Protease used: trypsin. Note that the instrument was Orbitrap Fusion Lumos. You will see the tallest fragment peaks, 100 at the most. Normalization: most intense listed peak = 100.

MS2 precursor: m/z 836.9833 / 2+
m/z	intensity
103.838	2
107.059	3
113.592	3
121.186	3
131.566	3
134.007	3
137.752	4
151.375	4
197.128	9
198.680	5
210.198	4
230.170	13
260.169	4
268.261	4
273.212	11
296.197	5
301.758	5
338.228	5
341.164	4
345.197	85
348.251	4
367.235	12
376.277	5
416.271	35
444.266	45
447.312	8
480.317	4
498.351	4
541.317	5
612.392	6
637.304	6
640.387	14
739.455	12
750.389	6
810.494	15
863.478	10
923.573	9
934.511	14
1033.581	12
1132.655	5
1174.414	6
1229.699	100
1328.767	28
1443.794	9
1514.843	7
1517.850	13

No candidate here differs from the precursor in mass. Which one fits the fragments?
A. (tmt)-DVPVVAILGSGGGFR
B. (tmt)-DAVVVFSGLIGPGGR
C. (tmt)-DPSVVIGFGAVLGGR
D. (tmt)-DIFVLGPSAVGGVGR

A, i.e. (tmt)-DVPVVAILGSGGGFR. A count of matched b and y ions gives 15 for A, 2 for B, 2 for C and 2 for D.

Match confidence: firm
Fragment ions: 637.304 [y7], 750.389 [y8], 863.478 [y9], 934.511 [y10], 1033.581 [y11], 1132.655 [y12], 1229.699 [y13], 1328.767 [y14], 345.197 [b1], 444.266 [b2], 541.317 [b3], 640.387 [b4], 739.455 [b5], 810.494 [b6], 923.573 [b7], 416.271 [a2], 612.392 [a4], 197.128 [int VP], 296.197 [int VPV], 367.235 [int PVVA], 480.317 [int PVVAI], 230.170 [tag ion]